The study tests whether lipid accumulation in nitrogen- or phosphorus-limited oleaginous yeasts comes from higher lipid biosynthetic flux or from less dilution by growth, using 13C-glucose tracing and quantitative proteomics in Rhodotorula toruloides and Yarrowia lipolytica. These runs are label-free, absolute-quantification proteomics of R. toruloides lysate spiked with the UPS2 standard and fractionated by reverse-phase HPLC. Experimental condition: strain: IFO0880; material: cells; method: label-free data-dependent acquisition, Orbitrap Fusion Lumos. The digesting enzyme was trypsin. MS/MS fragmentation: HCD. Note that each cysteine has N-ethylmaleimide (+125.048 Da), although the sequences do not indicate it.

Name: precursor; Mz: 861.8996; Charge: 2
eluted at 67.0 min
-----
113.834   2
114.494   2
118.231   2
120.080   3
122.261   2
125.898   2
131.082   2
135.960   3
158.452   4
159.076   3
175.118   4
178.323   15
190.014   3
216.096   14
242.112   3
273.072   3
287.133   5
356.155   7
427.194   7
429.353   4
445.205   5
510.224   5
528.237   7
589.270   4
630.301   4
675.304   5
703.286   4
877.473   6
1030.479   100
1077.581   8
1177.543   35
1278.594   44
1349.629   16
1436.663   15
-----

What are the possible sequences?
SAGASATFPMQCSALR
Assignment confidence: confident, 99%

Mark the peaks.
120.08 [imm F], 131.08 [a2], 159.08 [b2], 175.12 [y1], 216.10 [b3], 287.13 [b4], 356.16 [b5-H2O], 427.19 [b6-H2O], 445.21 [b6], 528.24 [b7-H2O], 589.27 [y9 2+], 675.30 [b8-H2O], 1030.48 [y8], 1177.54 [y9], 1278.59 [y10], 1349.63 [y11], 1436.66 [y12]

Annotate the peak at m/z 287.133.
The peak at m/z 287.133 belongs to b4, i.e. the first 4 residues (SAGA), charge 1+.

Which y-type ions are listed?
y1, y8, y9, y10, y11 and y12.

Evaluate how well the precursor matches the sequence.
The expected m/z is 861.9005, making the error -1.1 ppm.